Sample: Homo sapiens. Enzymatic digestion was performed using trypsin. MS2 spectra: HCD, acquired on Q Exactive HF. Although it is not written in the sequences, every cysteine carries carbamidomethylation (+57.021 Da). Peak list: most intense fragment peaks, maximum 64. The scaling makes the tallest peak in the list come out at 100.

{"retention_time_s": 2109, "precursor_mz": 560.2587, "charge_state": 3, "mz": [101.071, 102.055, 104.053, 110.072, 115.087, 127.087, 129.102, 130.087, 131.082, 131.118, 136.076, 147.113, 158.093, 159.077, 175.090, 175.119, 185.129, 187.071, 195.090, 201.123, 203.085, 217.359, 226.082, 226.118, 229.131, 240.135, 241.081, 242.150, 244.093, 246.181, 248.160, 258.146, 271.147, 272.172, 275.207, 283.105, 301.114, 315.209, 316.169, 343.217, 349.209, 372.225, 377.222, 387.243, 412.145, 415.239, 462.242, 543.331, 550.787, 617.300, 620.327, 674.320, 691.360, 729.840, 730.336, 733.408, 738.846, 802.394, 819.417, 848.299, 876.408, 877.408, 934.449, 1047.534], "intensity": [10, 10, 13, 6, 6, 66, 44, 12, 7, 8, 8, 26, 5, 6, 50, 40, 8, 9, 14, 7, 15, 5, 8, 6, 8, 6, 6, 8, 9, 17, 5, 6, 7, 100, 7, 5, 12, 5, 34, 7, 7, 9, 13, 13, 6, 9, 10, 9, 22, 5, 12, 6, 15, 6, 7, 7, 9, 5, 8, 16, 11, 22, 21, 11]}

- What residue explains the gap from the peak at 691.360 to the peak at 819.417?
  gap=128.057; residue=glutamine (Q); residue mass=128.059

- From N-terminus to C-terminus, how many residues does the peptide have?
  Its length is 15 residues.

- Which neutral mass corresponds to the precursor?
  Taking the proton mass 1.00728 off the m/z and then multiplying by 3 gives 1677.754 Da.

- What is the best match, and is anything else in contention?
  AMENGEIDQASEEKK, 99%

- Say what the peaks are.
  imm(Q) 101.071
imm(E) 102.055
imm(M) 104.053
y1-H2O 129.102
y1-NH3 130.087
y1 147.113
a2 175.090
b2 203.085
y4-H2O(2+) 258.146
y2 275.207
int(ENG-H2O) 283.105
int(ENG) 301.114
y11(2+) 617.300
y5 620.327
y12(2+) 674.320
y6 691.360
y13-H2O(2+) 729.840
y13-NH3(2+) 730.336
y13(2+) 738.846
y7-NH3 802.394
y7 819.417
y8 934.449
y9 1047.534